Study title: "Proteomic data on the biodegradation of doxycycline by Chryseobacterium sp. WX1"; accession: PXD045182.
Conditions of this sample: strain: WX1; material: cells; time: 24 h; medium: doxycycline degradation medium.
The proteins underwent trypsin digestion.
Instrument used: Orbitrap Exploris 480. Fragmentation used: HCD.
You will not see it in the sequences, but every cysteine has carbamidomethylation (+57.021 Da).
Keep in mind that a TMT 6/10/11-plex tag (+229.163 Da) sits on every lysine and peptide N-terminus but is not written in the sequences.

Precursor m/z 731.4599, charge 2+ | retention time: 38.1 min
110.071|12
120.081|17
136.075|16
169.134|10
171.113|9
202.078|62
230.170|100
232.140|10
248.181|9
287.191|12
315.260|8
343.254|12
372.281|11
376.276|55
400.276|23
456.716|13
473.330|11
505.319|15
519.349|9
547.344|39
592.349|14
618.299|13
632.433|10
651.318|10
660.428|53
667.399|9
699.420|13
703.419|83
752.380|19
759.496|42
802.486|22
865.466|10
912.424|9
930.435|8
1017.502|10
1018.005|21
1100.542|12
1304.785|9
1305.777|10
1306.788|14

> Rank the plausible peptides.
GLFIVPTEK
Reliability: confident
Close rivals: none

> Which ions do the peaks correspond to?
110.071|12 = none
120.081|17 = immonium F
136.075|16 = none
169.134|10 = none
171.113|9 = none
202.078|62 = none
230.170|100 = cleaved tag
232.140|10 = none
248.181|9 = none
287.191|12 = b1
315.260|8 = none
343.254|12 = none
372.281|11 = a2
376.276|55 = y1
400.276|23 = b2
456.716|13 = none
473.330|11 = none
505.319|15 = y2
519.349|9 = a3
547.344|39 = b3
592.349|14 = none
618.299|13 = none
632.433|10 = a4
651.318|10 = none
660.428|53 = b4
667.399|9 = none
699.420|13 = none
703.419|83 = y4
752.380|19 = none
759.496|42 = b5
802.486|22 = y5
865.466|10 = none
912.424|9 = none
930.435|8 = none
1017.502|10 = none
1018.005|21 = none
1100.542|12 = none
1304.785|9 = none
1305.777|10 = none
1306.788|14 = none

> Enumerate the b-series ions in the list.
b1, b2, b3, b4 and b5.